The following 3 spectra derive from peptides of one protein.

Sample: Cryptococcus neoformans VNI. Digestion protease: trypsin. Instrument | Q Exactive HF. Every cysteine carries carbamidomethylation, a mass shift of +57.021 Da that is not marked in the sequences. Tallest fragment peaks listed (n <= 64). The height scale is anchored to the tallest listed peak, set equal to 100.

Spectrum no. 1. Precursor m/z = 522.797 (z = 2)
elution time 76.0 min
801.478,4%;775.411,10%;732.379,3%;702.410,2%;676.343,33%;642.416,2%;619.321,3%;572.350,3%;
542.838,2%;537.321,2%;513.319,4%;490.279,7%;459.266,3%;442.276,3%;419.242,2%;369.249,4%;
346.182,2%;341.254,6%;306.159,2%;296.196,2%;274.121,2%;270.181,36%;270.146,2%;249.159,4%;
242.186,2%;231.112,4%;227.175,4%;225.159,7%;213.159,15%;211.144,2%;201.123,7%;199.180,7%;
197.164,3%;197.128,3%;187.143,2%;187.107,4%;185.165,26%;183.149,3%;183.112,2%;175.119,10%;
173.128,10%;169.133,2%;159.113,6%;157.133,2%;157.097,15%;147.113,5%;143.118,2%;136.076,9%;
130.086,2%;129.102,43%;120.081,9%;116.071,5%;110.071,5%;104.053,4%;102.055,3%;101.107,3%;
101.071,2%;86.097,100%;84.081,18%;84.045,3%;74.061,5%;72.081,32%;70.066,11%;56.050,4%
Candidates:
1. GVLVGEALMR (secure, 99%)
Peak assignments: 72.081 V immonium, 84.045 E-18 immonium, 86.097 L/I immonium, 102.055 E immonium, 104.053 M immonium, 129.102 a2, 157.097 b2, 175.119 y1, 185.165 int(VL-28), 213.159 int(VL), 242.186 a3, 270.181 b3, 306.159 y2, 341.254 a4, 369.249 b4, 419.242 y3, 490.279 y4, 619.321 y5, 676.343 y6, 775.411 y7

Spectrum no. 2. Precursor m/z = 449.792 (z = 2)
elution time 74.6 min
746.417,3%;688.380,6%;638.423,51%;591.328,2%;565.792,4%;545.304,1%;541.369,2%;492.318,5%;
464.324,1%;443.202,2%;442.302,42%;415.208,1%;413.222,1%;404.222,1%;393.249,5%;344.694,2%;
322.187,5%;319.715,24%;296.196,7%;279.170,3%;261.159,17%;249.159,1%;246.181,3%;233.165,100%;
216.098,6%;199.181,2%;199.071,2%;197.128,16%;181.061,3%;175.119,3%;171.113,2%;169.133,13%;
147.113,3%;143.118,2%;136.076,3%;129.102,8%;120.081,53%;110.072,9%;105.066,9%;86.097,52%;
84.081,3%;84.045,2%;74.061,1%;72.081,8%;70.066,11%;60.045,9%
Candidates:
1. FIPVPVVK (secure, 99%)
Peak assignments: 70.066 P immonium, 72.081 V immonium, 84.081 K-17 immonium, 86.097 L/I immonium, 120.081 F immonium, 129.102 y1-18, 147.113 y1, 169.133 int(PV-28), 197.128 int(PV), 233.165 a2, 246.181 y2, 261.159 b2, 296.196 int(VPV), 319.715 y6^2, 393.249 int(PVPV), 442.302 y4, 492.318 int(PVPVV), 541.369 y5, 638.423 y6

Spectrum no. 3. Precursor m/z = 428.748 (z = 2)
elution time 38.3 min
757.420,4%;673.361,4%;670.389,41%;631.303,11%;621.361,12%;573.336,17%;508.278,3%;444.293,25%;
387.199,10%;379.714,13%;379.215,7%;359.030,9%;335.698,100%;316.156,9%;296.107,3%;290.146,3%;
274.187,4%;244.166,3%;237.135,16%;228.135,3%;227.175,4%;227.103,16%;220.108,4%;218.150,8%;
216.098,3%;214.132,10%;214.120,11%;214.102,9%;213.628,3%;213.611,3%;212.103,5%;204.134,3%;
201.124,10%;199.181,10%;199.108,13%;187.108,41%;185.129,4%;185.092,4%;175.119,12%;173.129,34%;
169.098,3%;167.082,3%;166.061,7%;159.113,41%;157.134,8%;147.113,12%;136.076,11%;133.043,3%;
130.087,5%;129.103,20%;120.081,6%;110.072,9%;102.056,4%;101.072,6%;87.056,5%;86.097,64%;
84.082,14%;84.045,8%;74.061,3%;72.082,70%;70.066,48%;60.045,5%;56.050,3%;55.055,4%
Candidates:
1. VSPEGIVR (secure, 99%)
Peak assignments: 60.045 S immonium, 70.066 P immonium, 72.082 V immonium, 84.045 E-18 immonium, 86.097 L/I immonium, 102.056 E immonium, 159.113 a2, 167.082 int(SP-18), 169.098 b2-18, 175.119 y1, 185.092 int(SP), 187.108 b2, 199.108 int(PE-28), 227.103 int(PE), 274.187 y2, 335.698 y6^2, 379.215 y7^2, 444.293 y4, 573.336 y5, 670.389 y6, 757.420 y7

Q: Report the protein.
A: Multifunctional tryptophan biosynthesis protein (TRP1, P27710).

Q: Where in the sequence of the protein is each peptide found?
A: GVLVGEALMR (474-483), FIPVPVVK (629-636), VSPEGIVR (640-647).

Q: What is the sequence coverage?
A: The sequence coverage is 26 of 752 residues, equal to 3%.